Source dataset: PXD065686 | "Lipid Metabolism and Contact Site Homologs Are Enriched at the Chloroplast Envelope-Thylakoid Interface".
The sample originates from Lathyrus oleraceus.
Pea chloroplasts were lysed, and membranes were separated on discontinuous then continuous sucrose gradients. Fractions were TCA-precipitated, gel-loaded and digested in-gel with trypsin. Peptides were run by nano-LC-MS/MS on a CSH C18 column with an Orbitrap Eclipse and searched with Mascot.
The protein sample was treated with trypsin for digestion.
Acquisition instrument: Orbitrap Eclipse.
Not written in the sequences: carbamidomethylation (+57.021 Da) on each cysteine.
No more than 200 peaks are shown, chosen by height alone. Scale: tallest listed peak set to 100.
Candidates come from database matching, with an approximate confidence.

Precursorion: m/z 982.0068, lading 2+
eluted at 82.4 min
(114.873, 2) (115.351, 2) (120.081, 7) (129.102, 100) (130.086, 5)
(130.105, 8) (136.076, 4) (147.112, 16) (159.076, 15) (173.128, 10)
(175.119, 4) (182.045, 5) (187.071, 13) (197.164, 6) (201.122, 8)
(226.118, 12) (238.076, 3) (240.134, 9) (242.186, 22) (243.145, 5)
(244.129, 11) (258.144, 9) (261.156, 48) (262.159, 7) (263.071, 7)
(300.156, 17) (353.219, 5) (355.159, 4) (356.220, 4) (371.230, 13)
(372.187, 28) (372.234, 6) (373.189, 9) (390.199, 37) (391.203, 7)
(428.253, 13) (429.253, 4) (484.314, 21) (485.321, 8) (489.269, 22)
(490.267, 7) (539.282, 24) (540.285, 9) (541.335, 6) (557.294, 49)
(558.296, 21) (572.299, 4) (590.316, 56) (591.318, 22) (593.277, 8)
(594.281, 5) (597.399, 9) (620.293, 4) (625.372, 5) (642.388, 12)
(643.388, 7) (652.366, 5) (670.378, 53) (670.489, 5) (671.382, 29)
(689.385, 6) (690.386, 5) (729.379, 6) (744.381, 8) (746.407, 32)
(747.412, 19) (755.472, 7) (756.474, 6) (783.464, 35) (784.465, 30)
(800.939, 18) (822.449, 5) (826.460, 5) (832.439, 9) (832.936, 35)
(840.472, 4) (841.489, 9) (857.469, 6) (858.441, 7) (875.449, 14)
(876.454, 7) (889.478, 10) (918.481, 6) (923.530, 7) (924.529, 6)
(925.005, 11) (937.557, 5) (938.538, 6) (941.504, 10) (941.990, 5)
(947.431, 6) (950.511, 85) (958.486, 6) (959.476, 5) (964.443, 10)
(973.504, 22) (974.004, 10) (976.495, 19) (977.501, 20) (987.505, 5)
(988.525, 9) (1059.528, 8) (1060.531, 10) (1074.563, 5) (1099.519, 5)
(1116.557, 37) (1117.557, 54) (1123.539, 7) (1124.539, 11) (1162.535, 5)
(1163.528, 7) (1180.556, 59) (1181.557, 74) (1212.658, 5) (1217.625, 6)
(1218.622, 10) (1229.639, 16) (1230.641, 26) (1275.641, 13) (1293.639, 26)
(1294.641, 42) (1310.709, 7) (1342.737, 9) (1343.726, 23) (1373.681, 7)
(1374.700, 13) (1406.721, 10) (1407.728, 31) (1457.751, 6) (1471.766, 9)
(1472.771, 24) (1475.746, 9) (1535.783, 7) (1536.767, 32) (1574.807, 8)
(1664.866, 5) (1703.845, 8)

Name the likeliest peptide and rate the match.
DALKELLGM(+15.99)TEGVTVENK - 0.99

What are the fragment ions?
129.102 (y1-18), 130.086 (y1-17), 130.105 (y1-18 13C), 147.112 (y1), 159.076 (a2), 173.128 (internal-VT-28), 187.071 (b2), 201.122 (internal-VT), 240.134 (internal-KE-18), 242.186 (internal-LK), 243.145 (y2-18), 244.129 (y2-17), 258.144 (internal-KE), 261.156 (y2), 262.159 (y2 13C), 300.156 (b3), 353.219 (internal-LKE-18), 356.220 (internal-ELL), 371.230 (internal-LKE), 372.187 (y3-18), 372.234 (internal-LKE 13C), 373.189 (y3-18 13C), 390.199 (y3), 391.203 (y3 13C), 428.253 (b4), 429.253 (b4 13C), 484.314 (internal-LKEL), 485.321 (internal-LKEL 13C), 489.269 (y4), 490.267 (y4 13C), 539.282 (b5-18), 540.285 (b5-18 13C), 557.294 (b5), 558.296 (b5 13C), 572.299 (y5-18), 590.316 (y5), 591.318 (y5 13C), 642.388 (a6), 643.388 (a6 13C), 652.366 (b6-18), 670.378 (b6), 671.382 (b6 13C), 689.385 (y6), 690.386 (y6 13C), 729.379 (y7-17), 746.407 (y7), 747.412 (y7 13C), 755.472 (a7), 756.474 (a7 13C), 783.464 (b7), 784.465 (b7 13C), 832.439 (y15(2+)), 875.449 (y8), 876.454 (y8 13C), 958.486 (y9-18), 959.476 (y9-17), 973.504 (precursor-17(2+)), 974.004 (precursor-17(2+) 13C), 976.495 (y9), 977.501 (y9 13C), 1059.528 (y10-64), 1060.531 (y10-64 13C), 1116.557 (y11-64), 1123.539 (y10), 1162.535 (y11-18), 1163.528 (y11-17), 1180.556 (y11), 1181.557 (y11 13C), 1229.639 (y12-64), 1293.639 (y12), 1406.721 (y13), 1471.766 (y14-64)

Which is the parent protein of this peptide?
Tetratricopeptide repeat domain-containing protein pyg7 (KIW84_065046, A0A9D5A6Y0, Pisum sativum), residues 302 to 319.

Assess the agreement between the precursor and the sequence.
Using the theoretical m/z of 982.0063, one obtains an error of +0.6 ppm.

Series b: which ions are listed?
b2, b3, b4, b5, b6 and b7.

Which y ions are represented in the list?
y1, y2, y3, y4, y5, y6, y7, y8, y9, y10, y11, y12, y13 and y15.